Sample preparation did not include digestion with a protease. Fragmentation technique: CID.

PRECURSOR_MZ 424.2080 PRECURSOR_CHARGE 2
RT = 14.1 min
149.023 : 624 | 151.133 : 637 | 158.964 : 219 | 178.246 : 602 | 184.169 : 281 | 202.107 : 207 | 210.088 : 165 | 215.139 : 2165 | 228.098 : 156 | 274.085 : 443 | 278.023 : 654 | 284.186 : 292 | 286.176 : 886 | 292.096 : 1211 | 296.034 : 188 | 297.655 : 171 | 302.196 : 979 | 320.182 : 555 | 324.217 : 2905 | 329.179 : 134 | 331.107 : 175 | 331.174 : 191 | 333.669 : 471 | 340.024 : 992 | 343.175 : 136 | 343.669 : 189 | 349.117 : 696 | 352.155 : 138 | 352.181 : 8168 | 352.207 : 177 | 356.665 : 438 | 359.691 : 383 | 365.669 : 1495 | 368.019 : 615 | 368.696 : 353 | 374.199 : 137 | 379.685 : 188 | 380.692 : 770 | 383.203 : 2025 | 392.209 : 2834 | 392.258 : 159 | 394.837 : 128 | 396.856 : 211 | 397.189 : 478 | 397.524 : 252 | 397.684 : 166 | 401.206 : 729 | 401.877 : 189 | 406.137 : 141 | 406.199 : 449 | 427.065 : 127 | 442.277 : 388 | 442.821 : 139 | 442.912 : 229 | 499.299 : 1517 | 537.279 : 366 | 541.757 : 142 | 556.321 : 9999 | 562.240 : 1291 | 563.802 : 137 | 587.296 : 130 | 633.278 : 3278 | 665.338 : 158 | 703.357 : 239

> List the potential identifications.
SGM[Oxidation]GGRAPV
Confidence: 0.99
Other contenders: n/a

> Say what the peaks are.
y2 (215.14), b3-CH4SO (228.10), b3-H2O (274.09), y3 (286.18), b3 (292.10), y7-CH4SO++ (320.18), b4-H2O (331.11), y7-NH3++ (343.67), b4 (349.12), y7++ (352.18), b8-H2O++ (356.67), b8++ (365.67), y8++ (380.69), p-CH4SO++ (392.21), b5 (406.14), y4 (442.28), y5 (499.30), y6 (556.32), b6 (562.24), b7 (633.28), y7 (703.36)

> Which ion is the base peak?
You are looking at y6 at m/z 556.321, which corresponds to the last 6 residues (GGRAPV), charge 1+.